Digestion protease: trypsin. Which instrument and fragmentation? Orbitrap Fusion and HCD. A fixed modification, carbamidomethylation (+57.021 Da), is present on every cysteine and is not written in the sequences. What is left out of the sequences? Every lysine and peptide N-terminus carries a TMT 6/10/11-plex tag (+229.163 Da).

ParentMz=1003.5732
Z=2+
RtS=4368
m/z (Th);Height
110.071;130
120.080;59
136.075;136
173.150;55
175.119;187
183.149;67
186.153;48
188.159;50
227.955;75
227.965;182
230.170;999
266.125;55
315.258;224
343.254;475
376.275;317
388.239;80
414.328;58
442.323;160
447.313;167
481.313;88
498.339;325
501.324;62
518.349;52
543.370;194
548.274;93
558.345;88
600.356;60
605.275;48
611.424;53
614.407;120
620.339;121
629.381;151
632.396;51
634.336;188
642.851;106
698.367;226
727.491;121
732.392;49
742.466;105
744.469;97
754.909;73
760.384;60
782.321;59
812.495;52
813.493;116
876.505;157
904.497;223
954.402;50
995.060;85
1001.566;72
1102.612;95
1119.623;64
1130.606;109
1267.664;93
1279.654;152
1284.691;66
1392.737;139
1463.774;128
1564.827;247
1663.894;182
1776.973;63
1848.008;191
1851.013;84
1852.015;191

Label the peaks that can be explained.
{"175.119": "y1", "498.339": "y4", "611.424": "y5", "1119.623": "y9", "1279.654": "y10", "1392.737": "y11", "1463.774": "y12", "732.392": "y12++", "1564.827": "y13", "1663.894": "y14", "343.254": "b1", "442.323": "b2", "543.370": "b3", "614.407": "b4", "727.491": "b5", "1001.566": "b7", "1130.606": "b8", "1267.664": "b9", "634.336": "b9++", "698.367": "b10++", "754.909": "b11++", "481.313": "y4-NH3", "315.258": "a1", "414.328": "a2", "1102.612": "a8", "995.060": "prec-NH3++", "266.125": "int. HQ", "110.071": "immonium H", "230.170": "tag ion"}

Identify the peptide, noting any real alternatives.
{"LVTALCNEHQIPLIR": "near certain, 99%"}

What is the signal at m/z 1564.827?
It is y13 at m/z 1564.827: the last 13 residues (TALCNEHQIPLIR), charge 1+.

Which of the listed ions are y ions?
y1, y4, y5, y9, y10, y11, y12, y13 and y14.

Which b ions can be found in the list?
b1, b2, b3, b4, b5, b7, b8, b9, b10 and b11.

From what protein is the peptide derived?
Small ribosomal subunit protein eS12 (RpS12, P80455), residues 71 to 85.